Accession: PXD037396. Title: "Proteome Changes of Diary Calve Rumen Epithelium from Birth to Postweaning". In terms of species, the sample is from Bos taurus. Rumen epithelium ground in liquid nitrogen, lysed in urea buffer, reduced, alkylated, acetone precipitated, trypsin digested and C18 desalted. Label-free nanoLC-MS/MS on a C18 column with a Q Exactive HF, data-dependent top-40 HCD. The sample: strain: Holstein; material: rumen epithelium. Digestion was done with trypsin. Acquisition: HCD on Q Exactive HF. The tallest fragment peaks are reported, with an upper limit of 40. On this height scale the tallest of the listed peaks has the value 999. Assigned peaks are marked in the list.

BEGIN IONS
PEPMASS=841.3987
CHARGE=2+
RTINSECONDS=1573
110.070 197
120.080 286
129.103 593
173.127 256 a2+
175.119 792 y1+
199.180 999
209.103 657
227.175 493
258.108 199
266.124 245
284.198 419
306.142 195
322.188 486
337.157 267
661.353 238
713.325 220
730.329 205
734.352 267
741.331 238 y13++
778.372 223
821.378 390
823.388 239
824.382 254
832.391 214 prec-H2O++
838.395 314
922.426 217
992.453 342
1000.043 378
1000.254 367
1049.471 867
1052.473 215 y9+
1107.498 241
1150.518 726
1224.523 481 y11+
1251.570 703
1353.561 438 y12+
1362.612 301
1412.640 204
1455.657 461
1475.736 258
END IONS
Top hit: SLKEGDMMMGEQVAR [0.90]
Modifications: none
Chemical formula: C67H116N20O24S3
Calculated mass: 1680.7633 Da
Bonds covered: 5 of 14
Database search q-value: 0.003
From protein: Prostaglandin reductase 1 (PTGR1, Q3SZJ4)
Residues: 56-70
Protein's organism: Bos taurus
Measured neutral mass: 1680.783 Da
Order not shown by the fragments: S1-L2, G5-D6, M7-A14